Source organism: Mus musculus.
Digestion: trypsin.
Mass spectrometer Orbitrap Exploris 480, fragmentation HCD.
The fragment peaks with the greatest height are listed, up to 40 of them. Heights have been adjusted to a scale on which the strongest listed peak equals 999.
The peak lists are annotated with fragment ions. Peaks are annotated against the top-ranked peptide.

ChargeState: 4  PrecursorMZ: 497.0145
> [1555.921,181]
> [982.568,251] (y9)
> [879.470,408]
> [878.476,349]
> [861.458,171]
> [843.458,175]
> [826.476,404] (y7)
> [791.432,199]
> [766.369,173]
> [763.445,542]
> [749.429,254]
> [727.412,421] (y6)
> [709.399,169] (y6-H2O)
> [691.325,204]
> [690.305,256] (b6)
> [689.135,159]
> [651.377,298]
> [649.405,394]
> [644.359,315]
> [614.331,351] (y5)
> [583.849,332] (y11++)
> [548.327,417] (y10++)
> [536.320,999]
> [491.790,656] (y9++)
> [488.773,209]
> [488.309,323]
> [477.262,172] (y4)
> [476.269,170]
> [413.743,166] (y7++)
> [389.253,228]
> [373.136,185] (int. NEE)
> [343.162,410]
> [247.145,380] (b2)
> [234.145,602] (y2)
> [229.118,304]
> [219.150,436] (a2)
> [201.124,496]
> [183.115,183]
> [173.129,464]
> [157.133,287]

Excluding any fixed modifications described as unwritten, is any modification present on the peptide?
No, there is none to report.

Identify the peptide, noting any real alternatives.
VFEANEEALGVVLHKDSK
Match probability: 0.99

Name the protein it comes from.
Mitochondrial import inner membrane translocase subunit TIM44 (Timm44, O35857), residues 223 to 240.